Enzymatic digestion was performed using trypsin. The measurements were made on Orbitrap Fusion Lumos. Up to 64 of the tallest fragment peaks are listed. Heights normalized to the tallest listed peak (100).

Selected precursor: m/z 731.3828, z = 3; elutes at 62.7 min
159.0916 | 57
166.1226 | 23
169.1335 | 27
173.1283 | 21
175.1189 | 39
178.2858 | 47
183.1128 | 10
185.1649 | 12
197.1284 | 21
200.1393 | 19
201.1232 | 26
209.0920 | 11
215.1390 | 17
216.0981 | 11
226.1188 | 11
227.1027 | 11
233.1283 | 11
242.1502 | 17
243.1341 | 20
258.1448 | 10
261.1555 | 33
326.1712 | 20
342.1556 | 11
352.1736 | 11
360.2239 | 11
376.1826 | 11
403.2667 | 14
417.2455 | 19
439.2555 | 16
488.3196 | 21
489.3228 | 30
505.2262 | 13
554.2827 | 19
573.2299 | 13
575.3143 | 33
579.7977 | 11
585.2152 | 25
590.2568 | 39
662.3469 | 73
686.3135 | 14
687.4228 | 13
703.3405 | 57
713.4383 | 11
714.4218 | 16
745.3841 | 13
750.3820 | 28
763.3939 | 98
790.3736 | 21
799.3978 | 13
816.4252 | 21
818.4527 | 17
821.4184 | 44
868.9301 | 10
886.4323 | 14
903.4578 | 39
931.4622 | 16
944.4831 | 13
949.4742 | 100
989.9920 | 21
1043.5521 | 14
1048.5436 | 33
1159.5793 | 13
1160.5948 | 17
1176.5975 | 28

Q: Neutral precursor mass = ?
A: 2191.127 Da, the result of (m/z minus 1.00728) times 3.

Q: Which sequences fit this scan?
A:
#1 LSPYTNNIIQVWTSGTGVNK, probability 99%

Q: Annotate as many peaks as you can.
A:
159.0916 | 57 [W immonium]
166.1226 | 23 [n/a]
169.1335 | 27 [n/a]
173.1283 | 21 [a2]
175.1189 | 39 [n/a]
178.2858 | 47 [n/a]
183.1128 | 10 [b2-H2O]
185.1649 | 12 [n/a]
197.1284 | 21 [n/a]
200.1393 | 19 [n/a]
201.1232 | 26 [b2]
209.0920 | 11 [n/a]
215.1390 | 17 [n/a]
216.0981 | 11 [int TN]
226.1188 | 11 [n/a]
227.1027 | 11 [n/a]
233.1283 | 11 [n/a]
242.1502 | 17 [int IQ]
243.1341 | 20 [n/a]
258.1448 | 10 [int TGV]
261.1555 | 33 [y2]
326.1712 | 20 [n/a]
342.1556 | 11 [n/a]
352.1736 | 11 [n/a]
360.2239 | 11 [y3]
376.1826 | 11 [n/a]
403.2667 | 14 [n/a]
417.2455 | 19 [y4]
439.2555 | 16 [n/a]
488.3196 | 21 [n/a]
489.3228 | 30 [n/a]
505.2262 | 13 [n/a]
554.2827 | 19 [n/a]
573.2299 | 13 [n/a]
575.3143 | 33 [y6]
579.7977 | 11 [y11-H2O++]
585.2152 | 25 [n/a]
590.2568 | 39 [int PYTNN]
662.3469 | 73 [y7]
686.3135 | 14 [n/a]
687.4228 | 13 [n/a]
703.3405 | 57 [int PYTNNI]
713.4383 | 11 [n/a]
714.4218 | 16 [n/a]
745.3841 | 13 [y8-H2O]
750.3820 | 28 [n/a]
763.3939 | 98 [y8]
790.3736 | 21 [b7]
799.3978 | 13 [n/a]
816.4252 | 21 [n/a]
818.4527 | 17 [n/a]
821.4184 | 44 [n/a]
868.9301 | 10 [n/a]
886.4323 | 14 [b8-NH3]
903.4578 | 39 [b8]
931.4622 | 16 [y9-H2O]
944.4831 | 13 [n/a]
949.4742 | 100 [y9]
989.9920 | 21 [n/a]
1043.5521 | 14 [n/a]
1048.5436 | 33 [y10]
1159.5793 | 13 [y11-NH3]
1160.5948 | 17 [n/a]
1176.5975 | 28 [y11]

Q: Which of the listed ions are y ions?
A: y2, y3, y4, y6, y7, y8, y9, y10 and y11.

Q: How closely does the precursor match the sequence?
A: From the calculated m/z, 731.3831, an error of -0.3 ppm follows.

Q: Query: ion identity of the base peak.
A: The ion y9 gives the peak at m/z 949.4742; it corresponds to the last 9 residues (WTSGTGVNK), charge 1+.